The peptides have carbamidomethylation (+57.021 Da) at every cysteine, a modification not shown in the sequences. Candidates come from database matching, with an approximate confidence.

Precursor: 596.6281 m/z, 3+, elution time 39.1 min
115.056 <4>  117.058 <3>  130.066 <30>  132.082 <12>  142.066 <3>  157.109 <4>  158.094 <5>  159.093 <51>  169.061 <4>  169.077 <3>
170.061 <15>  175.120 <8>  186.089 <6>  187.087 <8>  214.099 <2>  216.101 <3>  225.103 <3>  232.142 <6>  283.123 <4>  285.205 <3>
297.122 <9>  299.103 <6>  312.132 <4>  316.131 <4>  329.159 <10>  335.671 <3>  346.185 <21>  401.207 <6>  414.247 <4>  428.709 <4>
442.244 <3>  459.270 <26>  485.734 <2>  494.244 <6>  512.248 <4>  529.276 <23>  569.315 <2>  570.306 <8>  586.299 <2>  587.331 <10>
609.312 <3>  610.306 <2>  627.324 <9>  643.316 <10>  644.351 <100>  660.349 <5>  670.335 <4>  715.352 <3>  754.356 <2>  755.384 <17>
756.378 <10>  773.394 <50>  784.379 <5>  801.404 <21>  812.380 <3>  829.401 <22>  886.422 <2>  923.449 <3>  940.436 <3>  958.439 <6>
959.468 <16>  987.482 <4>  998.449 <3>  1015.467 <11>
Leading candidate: RKEDGGWWEGQINGR [confident]
Molecular formula: C77H114N26O24; Theoretical neutral mass: 1786.8499 Da; Error: +7.0 ppm; Share of listed intensity explained: 69%; Bond coverage: 13 of 14; Source protein: SH3 domain-containing kinase-binding protein 1 (SH3KBP1, Q96B97); Residues: 30-44; Species: Homo sapiens; Observed mass: 1786.862 Da; Stretches of unproven order: R1-K2
Fragment matches:
115.056 <4> [?]  117.058 <3> [?]  130.066 <30> [?]  132.082 <12> [?]  142.066 <3> [?]  157.109 <4> [y1-H2O]  158.094 <5> [y1-NH3]  159.093 <51> [immonium W]  169.061 <4> [?]  169.077 <3> [?]
170.061 <15> [?]  175.120 <8> [y1]  186.089 <6> [internal GQ]  187.087 <8> [?]  214.099 <2> [?]  216.101 <3> [?]  225.103 <3> [?]  232.142 <6> [y2]  283.123 <4> [?]  285.205 <3> [b2]
297.122 <9> [?]  299.103 <6> [?]  312.132 <4> [?]  316.131 <4> [internal WE]  329.159 <10> [y3-NH3]  335.671 <3> [?]  346.185 <21> [y3]  401.207 <6> [?]  414.247 <4> [b3]  428.709 <4> [?]
442.244 <3> [y4-NH3]  459.270 <26> [y4]  485.734 <2> [?]  494.244 <6> [?]  512.248 <4> [b4-NH3]  529.276 <23> [b4]  569.315 <2> [?]  570.306 <8> [y5-NH3]  586.299 <2> [b5]  587.331 <10> [y5]
609.312 <3> [?]  610.306 <2> [?]  627.324 <9> [y6-NH3]  643.316 <10> [b6]  644.351 <100> [y6]  660.349 <5> [?]  670.335 <4> [?]  715.352 <3> [?]  754.356 <2> [?]  755.384 <17> [y7-H2O]
756.378 <10> [?]  773.394 <50> [y7]  784.379 <5> [?]  801.404 <21> [a7]  812.380 <3> [b7-NH3]  829.401 <22> [b7]  886.422 <2> [?]  923.449 <3> [?]  940.436 <3> [?]  958.439 <6> [?]
959.468 <16> [y8]  987.482 <4> [?]  998.449 <3> [b8-NH3]  1015.467 <11> [?]

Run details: In terms of species, the sample is from Homo sapiens. Precursor fragmentation: HCD.